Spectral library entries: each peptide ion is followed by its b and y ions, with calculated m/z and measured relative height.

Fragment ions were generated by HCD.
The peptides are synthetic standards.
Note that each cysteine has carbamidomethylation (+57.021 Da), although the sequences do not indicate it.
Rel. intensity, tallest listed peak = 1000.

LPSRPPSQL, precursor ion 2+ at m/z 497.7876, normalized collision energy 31
mass=132.10, I=100, assignment=y1
mass=211.14, I=80, assignment=b2
mass=260.16, I=30, assignment=y2
mass=432.24, I=130, assignment=b8++
mass=441.25, I=1000, assignment=y8++
mass=444.25, I=10, assignment=y4
mass=454.28, I=70, assignment=b4
mass=541.30, I=210, assignment=y5
mass=697.40, I=80, assignment=y6
mass=735.41, I=60, assignment=b7
mass=784.43, I=760, assignment=y7
mass=863.47, I=110, assignment=b8
mass=881.48, I=820, assignment=y8

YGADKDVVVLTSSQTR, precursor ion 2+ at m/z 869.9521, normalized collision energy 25
mass=175.12, I=80, assignment=y1
mass=221.09, I=40, assignment=b2
mass=276.17, I=30, assignment=y2
mass=292.13, I=60, assignment=b3
mass=407.16, I=270, assignment=b4
mass=491.26, I=120, assignment=y4
mass=535.25, I=280, assignment=b5
mass=578.29, I=220, assignment=y5
mass=650.28, I=380, assignment=b6
mass=666.88, I=350, assignment=y12++
mass=679.34, I=610, assignment=y6
mass=724.39, I=180, assignment=y13++
mass=749.35, I=650, assignment=b7
mass=759.91, I=120, assignment=y14++
mass=788.42, I=150, assignment=y15++
mass=792.42, I=780, assignment=y7
mass=848.41, I=690, assignment=b8
mass=891.49, I=1000, assignment=y8
mass=947.48, I=530, assignment=b9
mass=990.56, I=880, assignment=y9
mass=1060.57, I=300, assignment=b10
mass=1089.63, I=370, assignment=y10
mass=1161.61, I=150, assignment=b11
mass=1204.65, I=590, assignment=y11
mass=1248.65, I=50, assignment=b12
mass=1332.75, I=110, assignment=y12
mass=1447.78, I=30, assignment=y13

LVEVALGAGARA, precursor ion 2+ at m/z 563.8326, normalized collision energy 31
mass=213.16, I=630, assignment=b2
mass=246.16, I=20, assignment=y2
mass=317.19, I=30, assignment=y3
mass=342.20, I=520, assignment=b3
mass=374.21, I=180, assignment=y4
mass=441.27, I=110, assignment=b4
mass=445.25, I=120, assignment=y5
mass=502.27, I=1000, assignment=y6
mass=512.31, I=120, assignment=b5
mass=615.36, I=600, assignment=y7
mass=686.39, I=880, assignment=y8
mass=785.46, I=440, assignment=y9
mass=914.51, I=820, assignment=y10
mass=1013.57, I=40, assignment=y11

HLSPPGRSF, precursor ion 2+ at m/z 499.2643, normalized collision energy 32
mass=166.09, I=130, assignment=y1
mass=251.15, I=540, assignment=b2
mass=253.12, I=30, assignment=y2
mass=330.68, I=30, assignment=y6++
mass=338.18, I=120, assignment=b3
mass=409.22, I=30, assignment=y3
mass=416.72, I=20, assignment=b8++
mass=563.29, I=50, assignment=y5
mass=660.35, I=420, assignment=y6
mass=747.38, I=1000, assignment=y7
mass=860.46, I=280, assignment=y8

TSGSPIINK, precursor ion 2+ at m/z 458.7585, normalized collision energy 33
mass=147.11, I=1000, assignment=y1
mass=189.09, I=570, assignment=b2
mass=244.17, I=60, assignment=y4++
mass=246.11, I=70, assignment=b3
mass=261.16, I=670, assignment=y2
mass=292.69, I=240, assignment=y5++
mass=333.14, I=60, assignment=b4
mass=336.21, I=50, assignment=y6++
mass=374.24, I=610, assignment=y3
mass=430.19, I=40, assignment=b5
mass=487.32, I=120, assignment=y4
mass=584.38, I=870, assignment=y5
mass=656.36, I=580, assignment=b7
mass=671.41, I=180, assignment=y6
mass=728.43, I=730, assignment=y7
mass=815.46, I=350, assignment=y8

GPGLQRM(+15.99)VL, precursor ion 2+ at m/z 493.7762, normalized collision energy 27
mass=132.10, I=110, assignment=y1
mass=155.08, I=260, assignment=b2
mass=212.10, I=290, assignment=b3
mass=231.17, I=110, assignment=y2
mass=325.19, I=190, assignment=b4
mass=378.21, I=30, assignment=y3
mass=378.69, I=240, assignment=b7++
mass=388.23, I=20, assignment=y6++
mass=416.74, I=20, assignment=y7++
mass=428.23, I=1000, assignment=b8++
mass=453.25, I=80, assignment=b5
mass=465.27, I=570, assignment=y8++
mass=534.31, I=250, assignment=y4
mass=609.35, I=70, assignment=b6
mass=662.37, I=700, assignment=y5
mass=756.38, I=130, assignment=b7
mass=775.45, I=140, assignment=y6
mass=832.47, I=620, assignment=y7
mass=855.45, I=100, assignment=b8

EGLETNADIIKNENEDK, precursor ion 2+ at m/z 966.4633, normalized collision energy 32
mass=147.11, I=190, assignment=y1
mass=187.07, I=460, assignment=b2
mass=300.16, I=440, assignment=b3
mass=391.18, I=130, assignment=y3
mass=429.20, I=180, assignment=b4
mass=495.25, I=40, assignment=y8++
mass=505.23, I=410, assignment=y4
mass=530.25, I=40, assignment=b5
mass=634.27, I=250, assignment=y5
mass=644.29, I=110, assignment=b6
mass=644.82, I=30, assignment=y11++
mass=701.84, I=70, assignment=y12++
mass=715.33, I=70, assignment=b7
mass=748.31, I=790, assignment=y6
mass=752.37, I=330, assignment=y13++
mass=816.89, I=200, assignment=y14++
mass=830.35, I=210, assignment=b8
mass=873.43, I=110, assignment=y15++
mass=876.41, I=1000, assignment=y7
mass=893.41, I=40, assignment=b16++
mass=901.94, I=90, assignment=y16++
mass=943.44, I=100, assignment=b9
mass=989.49, I=750, assignment=y8
mass=1056.52, I=40, assignment=b10
mass=1102.57, I=420, assignment=y9
mass=1217.60, I=580, assignment=y10
mass=1288.64, I=440, assignment=y11
mass=1298.66, I=50, assignment=b12
mass=1402.68, I=340, assignment=y12
mass=1427.70, I=50, assignment=b13
mass=1503.73, I=330, assignment=y13
mass=1632.77, I=90, assignment=y14
mass=1670.79, I=30, assignment=b15

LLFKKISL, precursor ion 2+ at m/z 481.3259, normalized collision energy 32
mass=132.10, I=160, assignment=y1
mass=219.13, I=290, assignment=y2
mass=227.18, I=440, assignment=b2
mass=332.22, I=10, assignment=y3
mass=368.24, I=490, assignment=y6++
mass=372.26, I=20, assignment=b6++
mass=374.24, I=30, assignment=b3
mass=415.78, I=60, assignment=b7++
mass=424.78, I=750, assignment=y7++
mass=460.31, I=400, assignment=y4
mass=502.34, I=20, assignment=b4
mass=588.41, I=430, assignment=y5
mass=630.43, I=190, assignment=b5
mass=735.48, I=1000, assignment=y6
mass=743.52, I=150, assignment=b6
mass=830.55, I=80, assignment=b7
mass=848.56, I=210, assignment=y7

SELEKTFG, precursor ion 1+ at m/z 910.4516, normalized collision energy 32
mass=217.08, I=830, assignment=b2
mass=330.17, I=930, assignment=b3
mass=452.25, I=570, assignment=y4
mass=459.21, I=620, assignment=b4
mass=587.30, I=130, assignment=b5
mass=688.35, I=1000, assignment=b6
mass=835.42, I=200, assignment=b7

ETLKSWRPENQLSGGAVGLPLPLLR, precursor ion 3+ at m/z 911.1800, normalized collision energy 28
mass=175.12, I=100, assignment=y1
mass=231.10, I=90, assignment=b2
mass=249.67, I=10, assignment=y4++
mass=344.18, I=30, assignment=b3
mass=354.74, I=70, assignment=y6++
mass=472.28, I=40, assignment=b4
mass=498.34, I=200, assignment=y4
mass=559.31, I=50, assignment=b5
mass=611.42, I=20, assignment=y5
mass=621.32, I=60, assignment=b10++
mass=685.35, I=100, assignment=b11++
mass=708.48, I=1000, assignment=y6
mass=741.89, I=140, assignment=b12++
mass=745.39, I=20, assignment=b6
mass=785.40, I=80, assignment=b13++
mass=813.92, I=50, assignment=b14++
mass=821.56, I=120, assignment=y7
mass=842.43, I=90, assignment=b15++
mass=877.94, I=160, assignment=b16++
mass=878.58, I=810, assignment=y8
mass=901.49, I=110, assignment=b7
mass=916.03, I=40, assignment=y18++
mass=927.48, I=140, assignment=b17++
mass=955.99, I=100, assignment=b18++
mass=977.65, I=300, assignment=y9
mass=994.08, I=80, assignment=y19++
mass=1012.53, I=140, assignment=b19++
mass=1048.69, I=90, assignment=y10
mass=1087.12, I=110, assignment=y20++
mass=1105.71, I=100, assignment=y11
mass=1127.58, I=20, assignment=b9
mass=1130.63, I=400, assignment=y21++
mass=1162.73, I=210, assignment=y12
mass=1194.68, I=110, assignment=y22++
mass=1241.63, I=20, assignment=b10
mass=1249.76, I=370, assignment=y13
mass=1251.22, I=50, assignment=y23++
mass=1362.85, I=50, assignment=y14
mass=1369.69, I=40, assignment=b11
mass=1482.77, I=30, assignment=b12
mass=1569.80, I=20, assignment=b13
mass=1754.88, I=20, assignment=b16

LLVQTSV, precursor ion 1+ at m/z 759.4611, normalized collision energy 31
mass=118.09, I=30, assignment=y1
mass=205.12, I=140, assignment=y2
mass=227.18, I=1000, assignment=b2
mass=306.17, I=130, assignment=y3
mass=326.24, I=230, assignment=b3
mass=434.22, I=150, assignment=y4
mass=454.30, I=110, assignment=b4
mass=533.29, I=30, assignment=y5
mass=555.35, I=70, assignment=b5
mass=642.38, I=10, assignment=b6

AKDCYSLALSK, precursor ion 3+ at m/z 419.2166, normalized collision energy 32
mass=147.11, I=290, assignment=y1
mass=174.12, I=20, assignment=y3++
mass=200.14, I=80, assignment=b2
mass=209.64, I=20, assignment=y4++
mass=234.14, I=1000, assignment=y2
mass=266.18, I=20, assignment=y5++
mass=315.17, I=110, assignment=b3
mass=347.23, I=460, assignment=y3
mass=363.15, I=60, assignment=b6++
mass=418.27, I=800, assignment=y4
mass=475.20, I=200, assignment=b4
mass=531.35, I=350, assignment=y5
mass=618.38, I=260, assignment=y6
mass=638.26, I=70, assignment=b5
mass=725.29, I=120, assignment=b6
mass=781.45, I=20, assignment=y7
mass=838.38, I=30, assignment=b7

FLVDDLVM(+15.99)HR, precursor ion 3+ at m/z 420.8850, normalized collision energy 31
mass=156.59, I=20, assignment=y2++
mass=175.12, I=560, assignment=y1
mass=230.11, I=40, assignment=y3++
mass=261.16, I=540, assignment=b2
mass=279.64, I=110, assignment=y4++
mass=312.18, I=410, assignment=y2
mass=336.19, I=300, assignment=y5++
mass=360.23, I=40, assignment=b3
mass=393.70, I=450, assignment=y6++
mass=451.21, I=850, assignment=y7++
mass=459.21, I=1000, assignment=y3
mass=500.75, I=870, assignment=y8++
mass=557.29, I=140, assignment=y9++
mass=558.28, I=950, assignment=y4
mass=590.28, I=70, assignment=b5
mass=671.37, I=330, assignment=y5
mass=786.39, I=480, assignment=y6
mass=901.42, I=770, assignment=y7
mass=1000.49, I=50, assignment=y8